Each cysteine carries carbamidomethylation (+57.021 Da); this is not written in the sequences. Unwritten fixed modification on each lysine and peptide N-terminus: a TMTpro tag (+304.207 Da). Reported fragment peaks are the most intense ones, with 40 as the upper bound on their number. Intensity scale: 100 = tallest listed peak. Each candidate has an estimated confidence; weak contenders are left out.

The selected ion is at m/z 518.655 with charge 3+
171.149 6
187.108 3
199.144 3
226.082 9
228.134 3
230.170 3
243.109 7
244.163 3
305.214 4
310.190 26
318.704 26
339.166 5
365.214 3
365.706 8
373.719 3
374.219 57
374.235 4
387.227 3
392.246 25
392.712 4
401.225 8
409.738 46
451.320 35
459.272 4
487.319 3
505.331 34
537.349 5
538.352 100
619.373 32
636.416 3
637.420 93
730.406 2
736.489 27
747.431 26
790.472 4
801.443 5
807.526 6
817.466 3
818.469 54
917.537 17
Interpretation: SLNQAVVSK
How sure: 99%
PTMs: only the fixed ones
Formula: C56[13C]14H122N14[15N]4O20
Matched intensity: 69%
Cleavages seen: 8 of 8
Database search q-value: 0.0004
From protein: COP9 signalosome complex subunit 2 (Cops2, P61202)
Protein positions: 433-441
Precursor neutral mass: 1552.943 Da
Residues the ladder does not order: none
Annotation: 538.35 = y2, 637.42 = y3, 818.47 = b5, 451.32 = y1, 505.33 = b2, 619.37 = b3, 736.49 = y4, 747.43 = b4, 392.25 = b1, 917.54 = b6, 243.11 = int NQ, 171.15 = int VV-CO, 807.53 = y5, 801.44 = b5-NH3, 305.21 = intact tag, 790.47 = a5, 187.11 = int VS, 487.32 = b2-H2O, 228.13 = int LN, 199.14 = int VV, 730.41 = b4-NH3

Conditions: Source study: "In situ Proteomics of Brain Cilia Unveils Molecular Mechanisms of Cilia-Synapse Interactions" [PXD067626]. Material from Mus musculus was analysed. Sample details: extract: streptavidin-enriched biotinylated proteins; fraction: fraction 8. Digested with trypsin. The experiment used HCD for fragmentation.